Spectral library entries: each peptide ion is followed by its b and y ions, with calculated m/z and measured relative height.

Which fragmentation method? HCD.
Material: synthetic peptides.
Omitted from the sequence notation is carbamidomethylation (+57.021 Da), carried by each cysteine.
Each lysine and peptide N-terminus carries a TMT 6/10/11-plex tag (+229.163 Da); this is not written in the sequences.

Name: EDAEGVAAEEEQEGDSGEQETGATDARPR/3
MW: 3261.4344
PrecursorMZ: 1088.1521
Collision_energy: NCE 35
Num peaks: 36
175.119 10 y1
250.159 62 y4^2
272.172 38 y2
359.213 17 b1
422.225 3 y8^2
428.273 3 y3
472.749 17 y9^2
474.240 52 b2
499.310 100 y4
537.270 3 y10^2
545.277 14 b3
601.300 14 y11^2
674.319 31 b4
694.332 7 y13^2
715.385 3 y6
731.341 41 b5
737.848 79 y14^2
823.872 14 y16^2
830.409 55 b6
843.443 3 y8
901.446 45 b7
944.491 10 y9
952.422 7 y18^2
972.484 31 b8
1016.944 3 y19^2
1081.465 3 y20^2
1101.526 28 b9
1230.569 21 b10
1295.068 7 y25^2
1359.611 17 b11
1395.108 7 y27^2
1474.688 10 y14
1487.670 10 b12
1544.669 7 b28^2
1616.713 7 b13
1788.761 14 b15

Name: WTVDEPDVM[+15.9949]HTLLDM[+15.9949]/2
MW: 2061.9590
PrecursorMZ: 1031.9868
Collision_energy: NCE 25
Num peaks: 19
166.053 11 y1
281.080 9 y2
394.164 8 y3
416.250 11 b1
507.248 9 y4
517.297 8 b2
608.296 10 y5
616.366 9 b3
728.342 18 b10^2
731.393 49 b4
745.355 13 y6
778.866 61 b11^2
835.408 62 b12^2
860.435 36 b5
891.950 64 b13^2
949.464 100 b14^2
991.459 36 y8
1072.515 18 b7
1203.538 10 y10

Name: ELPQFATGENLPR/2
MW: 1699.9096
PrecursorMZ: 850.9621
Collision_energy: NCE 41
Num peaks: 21
175.119 7 y1
272.172 18 y2
359.213 100 b1
385.256 6 y3
472.297 39 b2
499.299 16 y4
569.350 3 b3
685.363 6 y6
697.408 18 b4
786.410 6 y7
844.477 7 b5
857.448 9 y8
915.514 6 b6
1004.516 9 y9
1016.561 2 b7
1073.583 2 b8
1132.575 4 y10
1229.627 35 y11
1316.668 3 b10
1342.711 8 y12
1526.805 2 b12

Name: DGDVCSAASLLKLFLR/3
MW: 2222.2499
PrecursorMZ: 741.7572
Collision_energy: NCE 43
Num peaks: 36
175.119 35 y1
288.203 5 y2
345.197 16 b1
402.219 5 b2
435.271 7 y3
453.310 2 y5^2
509.852 2 y6^2
517.246 100 b3
548.355 9 y4
566.394 2 y7^2
609.910 3 y8^2
616.314 31 b4
645.429 3 y9^2
680.948 2 y10^2
724.464 2 y11^2
776.345 16 b5
804.479 4 y12^2
838.458 6 b12^2
854.013 4 y13^2
863.377 15 b6
895.000 2 b13^2
905.613 7 y5
934.414 12 b7
940.037 2 y15^2
1005.451 10 b8
1018.697 8 y6
1025.076 3 b15^2
1092.483 11 b9
1131.781 5 y7
1205.567 4 b10
1218.814 10 y8
1289.851 9 y9
1318.651 4 b11
1360.888 6 y10
1447.920 7 y11
1607.950 6 y12

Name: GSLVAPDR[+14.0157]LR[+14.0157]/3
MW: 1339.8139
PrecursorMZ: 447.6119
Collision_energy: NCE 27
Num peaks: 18
189.135 41 y1
236.671 93 y3^2
287.192 3 b1
302.219 7 y2
342.711 21 y5^2
374.224 14 b2
378.230 11 y6^2
427.764 4 y7^2
472.335 5 y3
484.306 2 y8^2
487.308 100 b3
520.309 17 b8^2
527.822 4 y9^2
576.851 12 b9^2
586.376 83 b4
657.413 33 b5
684.415 10 y5
869.493 16 b7

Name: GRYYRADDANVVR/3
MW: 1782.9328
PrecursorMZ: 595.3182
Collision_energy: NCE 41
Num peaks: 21
175.119 100 y1
222.150 6 b2^2
274.187 6 y2
373.256 5 y3
385.213 2 b4^2
443.293 4 b2
463.264 10 b5^2
487.299 7 y4
498.782 8 b6^2
556.296 48 b7^2
558.336 72 y5
613.809 40 b8^2
649.328 8 b9^2
671.331 9 y11^2
673.363 40 y6
706.349 67 b10^2
755.884 15 b11^2
769.419 7 b4
788.390 17 y7
805.418 29 b12^2
859.427 17 y8

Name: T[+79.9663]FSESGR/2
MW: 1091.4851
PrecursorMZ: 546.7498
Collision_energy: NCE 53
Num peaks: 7
175.119 100 y1
232.140 25 y2
319.172 86 y3
411.184 6 b1
448.215 14 y4
535.247 34 y5
682.315 12 y6

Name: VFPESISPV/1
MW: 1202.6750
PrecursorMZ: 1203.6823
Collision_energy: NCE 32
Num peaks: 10
215.139 13 y2
302.171 6 y3
329.239 87 b1
476.307 100 b2
573.360 4 b3
702.402 24 b4
728.383 9 y7
789.434 39 b5
902.518 19 b6
989.551 15 b7

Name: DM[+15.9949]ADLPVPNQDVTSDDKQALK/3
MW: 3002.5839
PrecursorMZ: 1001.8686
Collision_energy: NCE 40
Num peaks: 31
345.197 65 b1
376.276 74 y1
489.360 32 y2
492.233 12 b2
523.360 68 y5^2
560.397 35 y3
563.270 9 b3
580.874 29 y6^2
638.387 3 y7^2
678.297 100 b4
681.903 9 y8^2
688.456 21 y4
732.427 12 y9^2
781.961 21 y10^2
791.381 56 b5
839.475 6 y11^2
888.433 15 b6
903.504 6 y12^2
960.526 9 y13^2
987.502 26 b7
1009.052 47 y14^2
1045.713 32 y5
1058.586 3 y15^2
1107.113 6 y16^2
1160.740 15 y6
1275.767 9 y7
1362.799 15 y8
1463.847 18 y9
1562.915 6 y10
1641.799 6 b13
1677.942 6 y11

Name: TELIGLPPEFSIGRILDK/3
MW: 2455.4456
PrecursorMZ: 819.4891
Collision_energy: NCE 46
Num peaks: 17
331.218 25 b1
376.276 46 y1
460.260 100 b2
465.800 1 y6^2
491.303 10 y2
573.345 62 b3
604.387 13 y3
639.393 5 y9^2
686.429 25 b4
717.471 6 y4
743.450 59 b5
800.967 8 y12^2
856.534 16 b6
1043.677 1 y7
1413.783 2 b11
1503.873 2 y11
1600.926 2 y12

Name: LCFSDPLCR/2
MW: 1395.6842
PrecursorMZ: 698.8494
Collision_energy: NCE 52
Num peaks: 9
175.119 100 y1
335.150 26 y2
343.254 57 b1
448.234 6 y3
503.285 51 b2
545.286 91 y4
650.353 9 b3
737.385 6 b4
852.412 19 b5

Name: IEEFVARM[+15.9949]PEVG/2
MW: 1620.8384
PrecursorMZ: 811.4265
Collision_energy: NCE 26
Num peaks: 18
175.108 8 y2
343.254 57 b1
401.203 31 y4
472.297 39 b2
537.811 18 b7^2
548.238 12 y5
601.339 50 b3
611.329 69 b8^2
724.376 90 b10^2
748.408 20 b4
773.910 100 b11^2
775.377 12 y7
847.476 35 b5
918.513 14 b6
1021.514 21 y9
1074.615 13 b7
1150.556 20 y10
1279.599 17 y11

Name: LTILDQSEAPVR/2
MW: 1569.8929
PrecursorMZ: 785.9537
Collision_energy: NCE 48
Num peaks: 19
175.119 100 y1
274.187 4 y2
343.254 88 b1
371.240 38 y3
442.277 81 y4
444.302 99 b2
557.386 68 b3
571.320 7 y5
658.352 10 y6
670.470 33 b4
785.497 58 b5
786.410 44 y7
901.437 6 y8
913.556 9 b6
1000.588 5 b7
1014.521 5 y9
1127.605 4 y10
1129.630 3 b8
1228.653 7 y11

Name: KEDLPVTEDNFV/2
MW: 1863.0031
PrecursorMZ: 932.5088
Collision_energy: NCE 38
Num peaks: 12
265.155 23 y2
570.855 77 b6^2
587.428 17 b1
621.379 23 b7^2
685.900 17 b8^2
716.471 10 b2
743.414 73 b9^2
800.435 20 b10^2
831.498 100 b3
944.582 33 b4
1041.635 10 b5
1140.703 13 b6